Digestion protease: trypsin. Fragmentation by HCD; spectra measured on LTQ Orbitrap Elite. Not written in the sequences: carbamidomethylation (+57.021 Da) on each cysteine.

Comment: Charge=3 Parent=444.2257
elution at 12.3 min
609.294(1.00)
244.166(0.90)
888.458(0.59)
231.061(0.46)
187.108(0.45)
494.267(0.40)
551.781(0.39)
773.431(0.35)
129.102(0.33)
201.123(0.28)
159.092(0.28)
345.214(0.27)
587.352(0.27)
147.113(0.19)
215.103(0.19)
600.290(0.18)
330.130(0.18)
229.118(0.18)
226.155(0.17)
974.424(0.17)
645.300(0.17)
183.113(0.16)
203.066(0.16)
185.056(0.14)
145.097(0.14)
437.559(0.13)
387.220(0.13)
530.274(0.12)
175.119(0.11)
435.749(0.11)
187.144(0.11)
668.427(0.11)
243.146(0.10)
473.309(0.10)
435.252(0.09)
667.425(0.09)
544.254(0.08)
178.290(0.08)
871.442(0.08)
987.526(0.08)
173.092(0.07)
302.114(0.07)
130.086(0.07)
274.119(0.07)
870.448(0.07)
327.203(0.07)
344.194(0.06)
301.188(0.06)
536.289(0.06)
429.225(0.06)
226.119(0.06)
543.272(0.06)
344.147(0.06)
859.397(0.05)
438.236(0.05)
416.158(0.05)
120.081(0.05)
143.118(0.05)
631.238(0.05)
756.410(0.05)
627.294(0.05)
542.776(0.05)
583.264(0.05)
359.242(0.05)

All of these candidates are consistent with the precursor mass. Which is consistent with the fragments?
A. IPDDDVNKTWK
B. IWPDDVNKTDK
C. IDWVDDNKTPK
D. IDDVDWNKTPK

Answer: D

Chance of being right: 99%
Ions assigned:
  147.11 y1
  244.17 y2
  345.21 y3
  473.31 y4
  587.35 y5
  773.43 y6
  387.22 y6++
  888.46 y7
  987.53 y8
  494.27 y8++
  551.78 y9++
  609.29 y10++
  229.12 b2
  344.15 b3
  544.25 b9++
  129.10 y1-H2O
  130.09 y1-NH3
  226.16 y2-H2O
  327.20 y3-H2O
  756.41 y6-NH3
  870.45 y7-H2O
  542.78 y9-H2O++
  543.27 y9-NH3++
  600.29 y10-H2O++
  201.12 a2
  187.11 int(DV-CO)
  203.07 int(DD-CO)
  215.10 int(DV)
  231.06 int(DD)
  243.15 int(NK)
  274.12 int(DW-CO)
  302.11 int(DW)
  330.13 int(DDV)
  344.19 int(NKT)
  416.16 int(DWN)
  429.23 int(WNK)
  530.27 int(WNKT)
  159.09 immonium W